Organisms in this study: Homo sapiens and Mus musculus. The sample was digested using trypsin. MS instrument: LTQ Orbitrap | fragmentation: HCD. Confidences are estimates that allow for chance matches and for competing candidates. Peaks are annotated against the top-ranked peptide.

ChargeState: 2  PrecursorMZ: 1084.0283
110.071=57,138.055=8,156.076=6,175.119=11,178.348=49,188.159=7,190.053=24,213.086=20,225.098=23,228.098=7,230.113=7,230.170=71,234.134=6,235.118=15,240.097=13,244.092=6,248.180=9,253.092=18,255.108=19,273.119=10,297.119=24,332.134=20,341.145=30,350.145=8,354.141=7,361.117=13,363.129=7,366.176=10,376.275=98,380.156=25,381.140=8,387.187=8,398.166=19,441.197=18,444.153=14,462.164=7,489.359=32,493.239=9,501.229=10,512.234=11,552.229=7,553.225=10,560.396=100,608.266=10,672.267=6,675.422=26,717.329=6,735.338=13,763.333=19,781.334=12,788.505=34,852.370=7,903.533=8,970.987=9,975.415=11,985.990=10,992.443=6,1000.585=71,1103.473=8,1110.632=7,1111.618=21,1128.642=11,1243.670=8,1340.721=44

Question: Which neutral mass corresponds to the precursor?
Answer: 2166.042 Da, where the mass equals 2 times (m/z − 1.00728).

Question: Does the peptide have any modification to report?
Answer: Yes. To report: acetylation on the N-terminus, oxidation on M1 and a TMT 6/10/11-plex tag on K17.

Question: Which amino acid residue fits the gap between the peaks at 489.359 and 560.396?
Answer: The residue mass of alanine (A) is 71.037, which matches the gap of 71.037.

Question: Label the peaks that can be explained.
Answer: 560.396 is y3, 376.275 is y1, 1000.585 is y7, 230.170 is whole tag, 110.071 is imm. H, 1340.721 is y10, 788.505 is y5, 489.359 is y2, 341.145 is PDQ internal, 675.422 is y4, 297.119 is b3-CH4SO, 190.053 is b1, 225.098 is DH-CO internal, 1111.618 is y8-NH3, 213.086 is PD internal, 255.108 is NGT-H2O internal, 398.166 is b4-CH4SO, 763.333 is b7-CH4SO, 253.092 is DH internal, 441.197 is PDLD internal, 235.118 is HP internal, 444.153 is b4-H2O, 361.117 is b3, 240.097 is b2-CH4SO, 512.234 is PDLDA internal, 1128.642 is y8, 975.415 is b9-CH4SO, 273.119 is NGT internal, 366.176 is LDH internal, 553.225 is PDQPD internal, 903.533 is y6, 1103.473 is b10-CH4SO, 350.145 is DHP internal, 387.187 is GTLD internal, 1243.670 is y9, 1110.632 is y8-H2O, 462.164 is b4, 672.267 is b6-H2O, 244.092 is DQ internal

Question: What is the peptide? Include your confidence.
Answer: (ac)-M(ox)NGTLDHPDQPDLDAIK(tmt) (near certain, 99%)

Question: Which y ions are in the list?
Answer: y1, y2, y3, y4, y5, y6, y7, y8, y9 and y10.